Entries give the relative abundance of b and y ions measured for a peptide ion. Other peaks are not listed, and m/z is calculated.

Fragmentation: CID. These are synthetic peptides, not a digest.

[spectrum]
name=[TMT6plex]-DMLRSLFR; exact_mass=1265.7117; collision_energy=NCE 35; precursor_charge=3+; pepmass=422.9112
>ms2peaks
175.119; I=0.080 (y1)
322.187; I=0.080 (y2)
339.706; I=0.020 (y5++)
345.197; I=0.470 (b1)
373.215; I=0.170 (b4++)
396.248; I=0.020 (y6++)
416.731; I=0.270 (b5++)
435.271; I=0.050 (y3)
461.768; I=1.000 (y7++)
473.273; I=0.150 (b6++)
476.238; I=0.150 (b2)
522.303; I=0.200 (y4)
546.807; I=0.440 (b7++)
589.322; I=0.080 (b3)

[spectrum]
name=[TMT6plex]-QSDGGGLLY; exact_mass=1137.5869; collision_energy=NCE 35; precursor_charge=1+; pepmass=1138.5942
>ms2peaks
358.229; I=0.060 (b1)
445.261; I=0.050 (b2)
560.288; I=0.680 (b3)
617.309; I=0.050 (b4)
674.331; I=0.080 (b5)
731.352; I=0.270 (b6)
844.436; I=0.790 (b7)
957.520; I=1.000 (b8)

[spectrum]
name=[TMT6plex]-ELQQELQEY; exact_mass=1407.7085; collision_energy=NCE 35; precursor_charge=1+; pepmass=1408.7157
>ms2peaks
472.297; I=0.070 (b2)
600.355; I=0.190 (b3)
728.414; I=0.240 (b4)
857.457; I=0.710 (b5)
970.541; I=0.660 (b6)
1050.510; I=0.010 (y8)
1098.599; I=0.860 (b7)
1227.642; I=1.000 (b8)

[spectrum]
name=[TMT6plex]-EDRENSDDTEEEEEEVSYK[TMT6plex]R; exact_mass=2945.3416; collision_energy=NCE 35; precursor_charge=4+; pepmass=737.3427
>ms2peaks
315.674; I=0.030 (b3++)
348.224; I=0.010 (y3++)
359.213; I=0.050 (b1)
380.195; I=0.030 (b4++)
391.740; I=0.030 (y4++)
423.561; I=0.020 (y8+++)
437.217; I=0.040 (b5++)
441.274; I=0.380 (y5++)
474.240; I=0.180 (b2)
480.733; I=0.040 (b6++)
505.795; I=0.280 (y6++)
532.377; I=0.010 (y2)
538.246; I=0.560 (b7++)
570.317; I=0.230 (y7++)
595.760; I=0.740 (b8++)
624.628; I=0.020 (y13+++)
630.341; I=0.010 (b3)
634.838; I=0.250 (y8++)
646.284; I=0.060 (b9++)
662.971; I=0.010 (y14+++)
695.440; I=0.020 (y3)
699.359; I=0.160 (y9++)
710.805; I=0.130 (b10++)
729.996; I=0.020 (y16+++)
763.880; I=0.160 (y10++)
775.326; I=0.210 (b11++)
782.472; I=0.050 (y4)
825.044; I=0.230 (y18+++)
828.402; I=0.100 (y11++)
839.848; I=0.180 (b12++)
873.426; I=0.010 (b5)
878.926; I=1.000 (y12++)
881.541; I=0.040 (y5)
904.369; I=0.310 (b13++)
924.751; I=0.220 (b19+++)
936.439; I=0.630 (y13++)
960.458; I=0.030 (b6)
968.890; I=0.240 (b14++)
993.953; I=0.050 (y14++)
1010.583; I=0.020 (y6)
1033.411; I=0.360 (b15++)
1037.469; I=0.030 (y15++)
1075.485; I=0.020 (b7)
1082.946; I=0.030 (b16++)
1094.490; I=0.040 (y16++)
1126.462; I=0.010 (b17++)
1139.626; I=0.010 (y7)
1159.011; I=0.030 (y17++)
1190.512; I=0.030 (b8)

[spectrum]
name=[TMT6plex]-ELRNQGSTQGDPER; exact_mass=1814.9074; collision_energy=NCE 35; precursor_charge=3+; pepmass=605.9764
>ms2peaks
175.119; I=0.020 (y1)
314.703; I=0.010 (b3++)
359.213; I=0.020 (b1)
401.214; I=0.520 (y3)
558.304; I=0.010 (b8++)
573.263; I=0.040 (y5)
594.766; I=0.030 (y11++)
622.333; I=0.020 (b9++)
650.844; I=0.010 (b10++)
672.816; I=0.020 (y12++)
701.321; I=0.010 (y6)
708.357; I=1.000 (b11++)
729.358; I=0.020 (y13++)
821.405; I=0.140 (b13++)

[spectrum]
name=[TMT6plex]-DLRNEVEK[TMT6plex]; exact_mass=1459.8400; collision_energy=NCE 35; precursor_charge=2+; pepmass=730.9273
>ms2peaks
345.197; I=0.020 (b1)
376.276; I=0.050 (y1)
505.318; I=0.020 (y2)
558.832; I=1.000 (y7++)
604.387; I=0.060 (y3)
614.382; I=0.020 (b3)
847.472; I=0.040 (y5)
857.468; I=0.020 (b5)
1085.579; I=0.050 (b7)
1116.657; I=0.030 (y7)

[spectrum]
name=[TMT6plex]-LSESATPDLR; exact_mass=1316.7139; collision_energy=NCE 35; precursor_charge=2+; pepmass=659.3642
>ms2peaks
288.203; I=0.700 (y2)
343.254; I=0.030 (b1)
430.286; I=0.010 (b2)
500.283; I=0.010 (y4)
559.329; I=0.060 (b3)
646.361; I=0.020 (b4)
717.398; I=0.040 (b5)
759.400; I=0.050 (y7)
818.446; I=0.130 (b6)
888.442; I=0.010 (y8)
975.474; I=0.060 (y9)
1030.525; I=1.000 (b8)
1143.609; I=0.030 (b9)

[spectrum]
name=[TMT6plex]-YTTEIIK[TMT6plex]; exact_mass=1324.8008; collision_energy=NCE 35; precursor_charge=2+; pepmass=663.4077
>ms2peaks
366.247; I=0.020 (y4++)
376.276; I=0.810 (y1)
393.234; I=0.500 (b1)
489.360; I=0.570 (y2)
494.281; I=0.250 (b2)
595.329; I=0.210 (b3)
602.444; I=0.620 (y3)
724.371; I=0.740 (b4)
731.486; I=0.320 (y4)
832.534; I=0.470 (y5)
837.456; I=0.710 (b5)
933.582; I=1.000 (y6)
950.540; I=0.640 (b6)